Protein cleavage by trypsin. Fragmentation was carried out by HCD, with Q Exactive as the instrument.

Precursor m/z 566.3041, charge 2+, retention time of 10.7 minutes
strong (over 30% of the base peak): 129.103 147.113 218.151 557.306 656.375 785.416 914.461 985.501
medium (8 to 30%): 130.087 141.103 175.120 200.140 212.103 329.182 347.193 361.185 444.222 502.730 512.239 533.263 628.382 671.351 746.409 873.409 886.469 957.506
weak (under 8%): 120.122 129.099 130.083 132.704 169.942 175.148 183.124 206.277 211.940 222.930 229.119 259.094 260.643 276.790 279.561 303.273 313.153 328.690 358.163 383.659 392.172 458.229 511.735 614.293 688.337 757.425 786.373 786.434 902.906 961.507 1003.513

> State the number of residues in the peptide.
10 amino acid residues.

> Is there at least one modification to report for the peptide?
No.

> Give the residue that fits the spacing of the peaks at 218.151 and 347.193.
The gap comes to 129.042. The residue that fits is glutamate (E), residue mass 129.043.

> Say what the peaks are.
y1-H2O (129.103), y1-NH3 (130.087), y1 (147.113), y2-H2O (200.140), y2 (218.151), int VE (229.119), int EE (259.094), b6^2+ (328.690), y3-H2O (329.182), y3 (347.193), int VEE (358.163), b4 (444.222), y4-H2O (458.229), b5 (557.306), a6 (628.382), b6 (656.375), a7 (757.425), b7 (785.416), a8 (886.469), b8 (914.461), a9 (957.506), b9 (985.501)

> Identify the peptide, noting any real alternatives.
RASEIVEEAK
Chance of being right: 0.99
Likely co-fragmented peptide: GGSGSDNPVGER (2+, m/z 566.26): y1 (175.120), y3 (361.185), y6 (671.351), y7 (786.373), y8 (873.409)